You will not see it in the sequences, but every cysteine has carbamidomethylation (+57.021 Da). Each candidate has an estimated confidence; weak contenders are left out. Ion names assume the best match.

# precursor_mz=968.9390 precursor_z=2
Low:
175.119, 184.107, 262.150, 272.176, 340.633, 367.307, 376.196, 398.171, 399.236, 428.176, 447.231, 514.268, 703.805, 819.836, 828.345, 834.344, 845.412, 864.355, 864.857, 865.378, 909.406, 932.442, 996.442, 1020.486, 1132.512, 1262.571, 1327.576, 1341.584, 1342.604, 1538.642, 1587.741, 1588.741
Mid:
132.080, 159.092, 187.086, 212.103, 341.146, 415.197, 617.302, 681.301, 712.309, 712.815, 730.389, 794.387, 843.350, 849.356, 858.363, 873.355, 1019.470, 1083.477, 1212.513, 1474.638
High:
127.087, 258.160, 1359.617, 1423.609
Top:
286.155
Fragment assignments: 159.092: imm W, 175.119: y1, 184.107: internal-PN-CO, 212.103: internal-PN, 258.160: a2, 262.150: y2, 286.155: b2, 341.146: internal-PNE, 376.196: y3, 399.236: b3, 415.197: internal-WLD, 428.176: internal-PNES, 447.231: y4, 514.268: b4, 617.302: y6-CH4SO, 681.301: y6, 703.805: y13-NH3++, 712.309: y13++, 712.815: y13++ isotope, 730.389: y7-CH4SO, 794.387: y7, 845.412: y8-CH4SO, 909.406: y8, 932.442: y9-CH4SO, 996.442: y9, 1019.470: y10-CH4SO, 1083.477: y10, 1212.513: y11, 1359.617: y13-CH4SO, 1423.609: y13, 1474.638: y14-CH4SO, 1538.642: y14
Proposed sequence: VWLDPNESSDISM(ox)ANSR, 99%
Modifications: oxidation on M13 | Precursor error: +0.1 ppm | Share of listed intensity explained: 72% | Neutral mass: 1935.863 Da | Residues whose order the peaks leave open: V1-W2, P5-N6, S12-M13

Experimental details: Source organism: Arabidopsis thaliana. Experimental condition: material: seedlings; genotype: expressing LTi6b-GFP; treatment: control bait LTi6b-GFP; time: 10 days old; extract: GFP-Trap immunoprecipitation, on-bead trypsin digest. Cleaved with trypsin. Tandem mass spectra were obtained on Q Exactive by means of HCD fragmentation.